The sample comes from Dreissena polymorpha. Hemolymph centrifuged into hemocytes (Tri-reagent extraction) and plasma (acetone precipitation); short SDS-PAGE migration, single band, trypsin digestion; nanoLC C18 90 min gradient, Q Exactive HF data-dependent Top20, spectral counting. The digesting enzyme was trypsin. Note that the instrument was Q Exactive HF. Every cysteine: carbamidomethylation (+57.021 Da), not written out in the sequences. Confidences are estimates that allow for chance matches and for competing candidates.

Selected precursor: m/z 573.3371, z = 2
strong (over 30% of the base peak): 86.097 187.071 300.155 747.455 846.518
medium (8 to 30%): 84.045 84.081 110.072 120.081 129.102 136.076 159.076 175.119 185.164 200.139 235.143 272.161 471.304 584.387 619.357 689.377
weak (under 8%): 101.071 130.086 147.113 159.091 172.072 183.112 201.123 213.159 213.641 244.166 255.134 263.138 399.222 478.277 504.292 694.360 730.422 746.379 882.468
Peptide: DALVYLARPK
Certainty: 0.99
Close rivals: none close
Mods: none
Matched intensity: 78%
Backbone bonds with an ion: 7 of 9
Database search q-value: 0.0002
Protein: Kindlin-2 N-terminal domain-containing protein (DPMN_096116, A0A9D4LAJ9)
Residues: 259-268
Organism: Dreissena polymorpha
Order not fixed by the main ion series: D1-A2, A7-R8
Ion assignments:
K-NH3 immonium: 84.081
L/I immonium: 86.097
y1-H2O: 129.102
y1-NH3: 130.086
Y immonium: 136.076
y1: 147.113
a2: 159.076
int(LV-CO): 185.164
b2: 187.071
int(LV): 213.159
int(VY-CO): 235.143
y2: 244.166
int(VY): 263.138
a3: 272.161
b3: 300.155
b4: 399.222
y4: 471.304
int(YLAR): 504.292
y5: 584.387
y6-NH3: 730.422
y6: 747.455
y7: 846.518